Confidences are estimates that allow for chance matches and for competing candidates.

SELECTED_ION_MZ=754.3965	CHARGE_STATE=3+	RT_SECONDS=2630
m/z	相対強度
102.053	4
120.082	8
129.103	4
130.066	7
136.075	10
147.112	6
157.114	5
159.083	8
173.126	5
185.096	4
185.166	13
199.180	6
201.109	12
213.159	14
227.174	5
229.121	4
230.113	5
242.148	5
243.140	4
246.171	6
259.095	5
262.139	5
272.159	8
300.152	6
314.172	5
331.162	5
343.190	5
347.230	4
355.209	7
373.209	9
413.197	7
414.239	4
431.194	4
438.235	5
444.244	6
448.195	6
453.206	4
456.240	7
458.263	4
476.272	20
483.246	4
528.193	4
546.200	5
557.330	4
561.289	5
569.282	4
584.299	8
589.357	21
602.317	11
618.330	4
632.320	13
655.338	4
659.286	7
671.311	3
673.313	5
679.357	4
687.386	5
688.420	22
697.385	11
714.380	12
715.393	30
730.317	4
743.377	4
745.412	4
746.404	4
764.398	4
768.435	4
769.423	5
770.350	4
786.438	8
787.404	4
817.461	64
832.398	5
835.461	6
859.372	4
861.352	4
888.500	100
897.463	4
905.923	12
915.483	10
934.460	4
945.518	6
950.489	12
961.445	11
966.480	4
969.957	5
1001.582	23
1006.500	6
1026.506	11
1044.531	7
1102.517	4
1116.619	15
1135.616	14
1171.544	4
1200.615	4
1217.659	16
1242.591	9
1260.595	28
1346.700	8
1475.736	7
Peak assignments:
- y1 +K, 147.112
- y3 +TV, 347.230
- y4 +E, 476.272
- y5 +I, 589.357
- y6 +V, 688.420
- y7 +E, 817.461
- y8 +A, 888.500
- y9 +I, 1001.582
- y10 +D, 1116.619
- y11 +T, 1217.659
- y12 +E, 1346.700
- y13 +E, 1475.736
- b3 +SAL, 272.159
- b4 +T, 373.209
- b6 +TQ, 602.317
- b7 +I, 715.393
- b8 +A, 786.438
- b9 +E, 915.483
- b10 +E, 1044.531
- b12 +TD, 1260.595
- y1-H2O, 129.103
- y4-H2O, 458.263
- y11-NH3, 1200.615
- b5-H2O, 456.240
- b6-H2O, 584.299
- b7-H2O, 697.385
- b8-H2O, 768.435
- b8-NH3, 769.423
- b9-H2O, 897.463
- b10-H2O, 1026.506
- b12-H2O, 1242.591
- VI-CO internal, 185.166
- VI internal, 213.159
- TQ internal, 230.113
- QI internal, 242.148
- IAE internal, 314.172
- TTQ internal, 331.162
- LTTQ internal, 444.244
- imm E, 102.053
Proposed sequence: SALTTQIAEETDIAEVIETVK (99%)
PTMs: none; Mass error: -0.4 ppm; Explained intensity: 61%; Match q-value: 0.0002; Neutral mass: 2260.168 Da

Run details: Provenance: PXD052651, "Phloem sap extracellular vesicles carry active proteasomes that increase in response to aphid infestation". Origin (species): Cucumis melo var. momordica. Conditions of this sample: material: phloem sap extracellular vesicles. Peptides were generated by digestion with trypsin. The spectra were recorded on TripleTOF 5600.